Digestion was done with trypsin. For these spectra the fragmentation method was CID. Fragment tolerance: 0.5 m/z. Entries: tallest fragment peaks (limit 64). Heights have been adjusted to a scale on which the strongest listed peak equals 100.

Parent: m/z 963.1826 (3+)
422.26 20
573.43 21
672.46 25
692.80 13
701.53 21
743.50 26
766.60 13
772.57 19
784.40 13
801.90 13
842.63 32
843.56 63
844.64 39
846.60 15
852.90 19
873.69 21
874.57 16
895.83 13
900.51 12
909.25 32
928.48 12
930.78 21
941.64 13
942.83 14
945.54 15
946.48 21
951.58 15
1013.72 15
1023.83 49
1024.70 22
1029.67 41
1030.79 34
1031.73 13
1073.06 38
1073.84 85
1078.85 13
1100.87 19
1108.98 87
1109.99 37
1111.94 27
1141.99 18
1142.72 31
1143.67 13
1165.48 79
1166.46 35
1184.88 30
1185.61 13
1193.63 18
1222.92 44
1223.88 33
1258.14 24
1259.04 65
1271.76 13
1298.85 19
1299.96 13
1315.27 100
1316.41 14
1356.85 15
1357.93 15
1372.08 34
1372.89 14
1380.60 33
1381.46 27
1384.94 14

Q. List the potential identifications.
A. KMLADLAVNDLTAFNQLADAAKAQLNK [0.99]

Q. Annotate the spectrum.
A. 573.43 (y5); 701.53 (y6); 772.57 (y7); 843.56 (y8); 1029.67 (y10); 1142.72 (y11); 1384.94 (y13); 766.60 (y14++); 801.90 (y15++); 909.25 (y17++); 1023.83 (y19++); 1073.06 (y20++); 1108.98 (y21++); 1165.48 (y22++); 1222.92 (y23++); 1380.60 (y26++); 672.46 (b6); 743.50 (b7); 842.63 (b8); 1356.85 (b13); 873.69 (b16++); 1193.63 (b23++); 1184.88 (b23-H2O++ or b11); 1258.14 (y24++ or b24++); 844.64 (y8 M+1); 1143.67 (y11 M+1); 1357.93 (b13 M+1)